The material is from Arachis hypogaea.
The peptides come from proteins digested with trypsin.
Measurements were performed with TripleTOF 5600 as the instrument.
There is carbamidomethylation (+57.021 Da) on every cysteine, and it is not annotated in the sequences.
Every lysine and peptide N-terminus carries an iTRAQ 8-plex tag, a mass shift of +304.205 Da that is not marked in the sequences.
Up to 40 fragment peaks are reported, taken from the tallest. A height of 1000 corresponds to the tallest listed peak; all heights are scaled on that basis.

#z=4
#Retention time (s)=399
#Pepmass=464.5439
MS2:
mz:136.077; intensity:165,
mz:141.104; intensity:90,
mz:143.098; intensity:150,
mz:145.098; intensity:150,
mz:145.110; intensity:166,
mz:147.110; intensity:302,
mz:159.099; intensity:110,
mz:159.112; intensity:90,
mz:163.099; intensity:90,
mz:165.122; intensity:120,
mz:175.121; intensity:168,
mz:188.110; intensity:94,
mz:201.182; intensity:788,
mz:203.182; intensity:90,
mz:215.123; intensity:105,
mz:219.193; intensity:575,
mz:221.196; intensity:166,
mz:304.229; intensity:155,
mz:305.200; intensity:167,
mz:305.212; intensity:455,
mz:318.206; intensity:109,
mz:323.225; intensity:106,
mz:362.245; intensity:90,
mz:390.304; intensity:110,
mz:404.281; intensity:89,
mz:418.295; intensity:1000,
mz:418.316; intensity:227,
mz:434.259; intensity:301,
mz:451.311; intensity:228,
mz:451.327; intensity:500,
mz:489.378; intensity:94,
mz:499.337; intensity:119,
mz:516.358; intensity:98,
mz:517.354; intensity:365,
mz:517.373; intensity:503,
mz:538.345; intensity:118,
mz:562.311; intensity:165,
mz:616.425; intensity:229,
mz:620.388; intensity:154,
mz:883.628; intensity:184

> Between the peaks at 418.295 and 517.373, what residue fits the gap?
A residue mass of 99.068, that of valine (V), matches the observed gap of 99.078.

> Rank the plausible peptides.
LVVNQNKK
Reliability: 0.99

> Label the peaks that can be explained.
305.212 [intact tag], 390.304 [a1], 418.295 [b1], 451.311 [y1], 489.378 [a2], 499.337 [y3++], 517.373 [b2], 616.425 [b3], 620.388 [y5++], 883.628 [y2]

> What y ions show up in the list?
y1, y2, y3 and y5.